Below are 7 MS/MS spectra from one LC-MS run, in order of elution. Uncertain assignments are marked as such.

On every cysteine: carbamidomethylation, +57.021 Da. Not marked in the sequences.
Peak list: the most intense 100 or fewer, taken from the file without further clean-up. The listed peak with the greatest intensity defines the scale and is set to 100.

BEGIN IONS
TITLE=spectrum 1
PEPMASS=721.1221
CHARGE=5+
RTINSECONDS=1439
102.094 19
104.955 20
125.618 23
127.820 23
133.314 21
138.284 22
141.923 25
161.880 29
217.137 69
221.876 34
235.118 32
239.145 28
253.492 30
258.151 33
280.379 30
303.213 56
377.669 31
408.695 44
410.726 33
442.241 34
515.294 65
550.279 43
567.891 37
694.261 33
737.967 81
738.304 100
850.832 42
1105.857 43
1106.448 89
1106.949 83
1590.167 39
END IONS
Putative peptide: MLPHAPGVQM[+15.9949]QAIPEDAVHEDSGDEDGEDPDKR (uncertain)
Identified fragments: 217.137 is a2, 235.118 is internal-PH, 258.151 is y4^2, 303.213 is y2, 408.695 is y7^2, 515.294 is y4, 550.279 is b5, 737.967 is y20^3, 738.304 is y20^3 iso1, 850.832 is y15^2, 1106.448 is y20^2, 1106.949 is y20^2 iso1

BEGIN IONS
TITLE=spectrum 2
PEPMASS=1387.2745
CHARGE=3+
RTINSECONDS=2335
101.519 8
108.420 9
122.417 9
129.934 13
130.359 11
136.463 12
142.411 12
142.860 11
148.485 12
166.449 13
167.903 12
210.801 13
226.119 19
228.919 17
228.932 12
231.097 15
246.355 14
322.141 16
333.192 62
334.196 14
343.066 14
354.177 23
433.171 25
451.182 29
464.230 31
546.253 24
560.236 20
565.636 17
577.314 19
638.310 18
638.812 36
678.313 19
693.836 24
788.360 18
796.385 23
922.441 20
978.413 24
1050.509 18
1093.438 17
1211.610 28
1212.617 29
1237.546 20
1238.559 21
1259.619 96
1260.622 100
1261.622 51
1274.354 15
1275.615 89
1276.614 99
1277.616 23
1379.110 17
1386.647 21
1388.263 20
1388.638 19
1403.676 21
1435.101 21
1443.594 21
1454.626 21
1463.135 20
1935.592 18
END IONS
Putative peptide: YGTELNQGDMKPPSYDSDEGNETEVQPQQNSQLM[+15.9949]WK (probable)
Identified fragments: 322.141 is b3, 333.192 is y2, 334.196 is y2 iso1, 354.177 is internal-QPQ, 433.171 is b4-18, 451.182 is b4, 546.253 is b5-18, 560.236 is internal-PPSYD, 638.310 is y10^2, 678.313 is b6, 693.836 is y11-17^2, 788.360 is b7-18, 922.441 is y7, 978.413 is b9, 1050.509 is y8, 1211.610 is y10-64, 1212.617 is y10-64 iso1, 1237.546 is b11, 1238.559 is b11 iso1, 1275.615 is y10, 1276.614 is y10 iso1, 1277.616 is y10 iso2, 1403.676 is y11

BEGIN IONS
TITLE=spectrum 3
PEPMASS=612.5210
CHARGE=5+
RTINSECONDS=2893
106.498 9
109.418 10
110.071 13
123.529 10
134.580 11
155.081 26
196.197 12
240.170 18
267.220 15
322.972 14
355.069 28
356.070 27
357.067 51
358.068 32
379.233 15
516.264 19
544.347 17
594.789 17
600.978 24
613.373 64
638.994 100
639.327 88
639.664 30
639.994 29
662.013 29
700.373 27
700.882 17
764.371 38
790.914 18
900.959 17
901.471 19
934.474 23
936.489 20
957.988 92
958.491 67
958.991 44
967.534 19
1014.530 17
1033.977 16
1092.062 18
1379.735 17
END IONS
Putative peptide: HLDRVDSILLTHIGDDNLPGINSM[+15.9949]LQR (uncertain)
Identified fragments: 110.071 is immonium H, 155.081 is internal-PG, 516.264 is y9^2, 600.978 is b16^3, 638.994 is b17^3, 639.327 is b17^3 iso1, 639.664 is b17^3 iso2, 639.994 is b17^3 iso3, 700.373 is y6-64, 764.371 is y6, 900.959 is b16^2, 934.474 is y8, 936.489 is b8, 957.988 is b17^2, 958.491 is b17^2 iso1, 958.991 is b17^2 iso2, 967.534 is y9-64, 1014.530 is b18^2

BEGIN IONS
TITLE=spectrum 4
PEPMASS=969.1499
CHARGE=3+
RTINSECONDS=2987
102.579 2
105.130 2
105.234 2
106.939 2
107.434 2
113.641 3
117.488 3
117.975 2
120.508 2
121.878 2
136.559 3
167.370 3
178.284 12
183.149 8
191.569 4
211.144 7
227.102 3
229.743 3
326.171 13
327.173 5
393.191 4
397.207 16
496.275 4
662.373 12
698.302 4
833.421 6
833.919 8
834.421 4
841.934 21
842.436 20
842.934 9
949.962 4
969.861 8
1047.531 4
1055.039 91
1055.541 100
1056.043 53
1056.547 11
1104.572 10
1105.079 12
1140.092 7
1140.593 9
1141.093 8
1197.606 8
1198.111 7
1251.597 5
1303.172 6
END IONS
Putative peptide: DGEPIDAVPLSEPPAASSGPLQDSRPFR (probable)
Identified fragments: 183.149 is internal-PI-28, 211.144 is internal-PI, 227.102 is internal-EP, 326.171 is internal-PID, 327.173 is internal-PID iso1, 397.207 is internal-GEPI, 496.275 is internal-PIDAV, 662.373 is y5, 698.302 is b7, 833.421 is y16-17^2, 833.919 is y16-17^2 iso1, 834.421 is y16-17^2 iso2, 841.934 is y16^2, 842.436 is y16^2 iso1, 842.934 is y16^2 iso2, 949.962 is y18^2, 1055.039 is y20^2, 1055.541 is y20^2 iso1, 1056.043 is y20^2 iso2, 1056.547 is y20^2 iso3, 1104.572 is y21^2, 1105.079 is y21^2 iso1, 1140.092 is y22^2, 1140.593 is y22^2 iso1, 1141.093 is y22^2 iso2, 1197.606 is y23^2, 1198.111 is y23^2 iso1

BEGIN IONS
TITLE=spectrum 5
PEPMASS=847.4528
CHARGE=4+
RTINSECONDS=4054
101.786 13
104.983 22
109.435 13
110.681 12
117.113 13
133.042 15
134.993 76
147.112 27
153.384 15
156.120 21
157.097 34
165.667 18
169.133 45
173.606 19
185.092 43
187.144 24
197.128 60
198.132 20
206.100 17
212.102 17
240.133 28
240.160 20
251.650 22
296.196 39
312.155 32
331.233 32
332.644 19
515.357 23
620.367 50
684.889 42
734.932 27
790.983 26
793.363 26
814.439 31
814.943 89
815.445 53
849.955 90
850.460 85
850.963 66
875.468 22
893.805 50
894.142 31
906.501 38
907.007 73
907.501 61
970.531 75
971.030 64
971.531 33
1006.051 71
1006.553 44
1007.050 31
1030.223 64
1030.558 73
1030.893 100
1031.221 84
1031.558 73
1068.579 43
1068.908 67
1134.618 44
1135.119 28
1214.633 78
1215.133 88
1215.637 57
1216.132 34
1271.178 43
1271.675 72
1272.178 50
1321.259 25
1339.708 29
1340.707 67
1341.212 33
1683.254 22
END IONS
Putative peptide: SPNPSLLHLCGSLAQLACVEPVRLQAWLTR (probable)
Identified fragments: 133.042 is immonium C(cam), 157.097 is a2, 185.092 is b2, 620.367 is y10^2, 684.889 is y11^2, 814.439 is y13^2, 849.955 is y14^2, 850.460 is y14^2 iso1, 850.963 is y14^2 iso2, 906.501 is y15^2, 907.007 is y15^2 iso1, 907.501 is y15^2 iso2, 970.531 is y16^2, 971.030 is y16^2 iso1, 971.531 is y16^2 iso2, 1006.051 is y17^2, 1006.553 is y17^2 iso1, 1007.050 is y17^2 iso2, 1030.223 is y27^3, 1030.558 is y27^3 iso1, 1030.893 is y27^3 iso2, 1031.221 is y27^3 iso3, 1134.618 is y20^2, 1135.119 is y20^2 iso1, 1214.633 is y21^2, 1215.133 is y21^2 iso1, 1215.637 is y21^2 iso2, 1216.132 is y21^2 iso3, 1271.178 is y22^2, 1271.675 is y22^2 iso1, 1272.178 is y22^2 iso2, 1339.708 is y23^2

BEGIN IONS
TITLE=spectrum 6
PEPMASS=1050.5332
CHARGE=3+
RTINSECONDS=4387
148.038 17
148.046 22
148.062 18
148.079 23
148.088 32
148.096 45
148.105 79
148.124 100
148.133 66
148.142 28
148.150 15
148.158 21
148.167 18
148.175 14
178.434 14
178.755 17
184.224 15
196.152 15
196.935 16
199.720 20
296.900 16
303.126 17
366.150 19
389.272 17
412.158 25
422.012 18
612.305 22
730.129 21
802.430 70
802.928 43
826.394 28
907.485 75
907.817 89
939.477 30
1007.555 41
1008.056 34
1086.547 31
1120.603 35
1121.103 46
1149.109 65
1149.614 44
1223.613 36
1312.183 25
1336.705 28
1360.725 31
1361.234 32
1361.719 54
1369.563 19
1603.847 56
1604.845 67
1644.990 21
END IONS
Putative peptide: GGGGGGSPGPTAGPEPLSLPGILHFIQHEWAR (probable)
Identified fragments: 412.158 is b7-18, 612.305 is y9^2, 802.430 is y13^2, 802.928 is y13^2 iso1, 826.394 is y6, 939.477 is y7, 1007.555 is y17^2, 1008.056 is y17^2 iso1, 1086.547 is y8, 1120.603 is y19^2, 1121.103 is y19^2 iso1, 1149.109 is y20^2, 1149.614 is y20^2 iso1, 1223.613 is y9, 1312.183 is y24^2, 1336.705 is y10, 1360.725 is y25^2, 1361.234 is y25^2 iso1, 1603.847 is y13, 1604.845 is y13 iso1

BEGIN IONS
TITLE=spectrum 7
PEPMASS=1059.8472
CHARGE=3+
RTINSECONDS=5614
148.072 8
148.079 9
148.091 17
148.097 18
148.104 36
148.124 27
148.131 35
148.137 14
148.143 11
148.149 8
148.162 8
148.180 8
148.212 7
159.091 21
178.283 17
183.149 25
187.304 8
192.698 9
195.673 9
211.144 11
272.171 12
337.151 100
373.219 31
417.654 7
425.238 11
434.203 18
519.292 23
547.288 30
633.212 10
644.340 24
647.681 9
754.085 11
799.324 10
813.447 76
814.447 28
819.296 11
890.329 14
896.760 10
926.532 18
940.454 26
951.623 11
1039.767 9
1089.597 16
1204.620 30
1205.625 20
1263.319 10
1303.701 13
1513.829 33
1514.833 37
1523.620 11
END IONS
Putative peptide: [-17.0265]-QPQPLPMPCTGGCWAPLVDYLPETITPR (probable)
Identified fragments: 159.091 is immonium W, 183.149 is internal-PL-28, 211.144 is internal-PL, 272.171 is y2, 337.151 is b3, 373.219 is y3, 425.238 is internal-PLVD, 434.203 is b4, 519.292 is a5, 547.288 is b5, 633.212 is internal-PCTGGC, 644.340 is b6, 813.447 is y7, 814.447 is y7 iso1, 926.532 is y8, 1089.597 is y9, 1204.620 is y10, 1205.625 is y10 iso1, 1303.701 is y11, 1513.829 is y13, 1514.833 is y13 iso1

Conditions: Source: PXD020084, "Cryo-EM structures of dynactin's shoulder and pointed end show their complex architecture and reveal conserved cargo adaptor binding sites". Sample: Homo sapiens. Purified dynactin crosslinked with BS3, acetone precipitated, reduced, alkylated, Lys-C/trypsin digested; crosslinks enriched by SCX or peptide SEC fractionation; nanoLC on 50 cm EASY-Spray column, Orbitrap Fusion Lumos data-dependent acquisition. Digestion was done with trypsin. Which instrument? Orbitrap Fusion Lumos.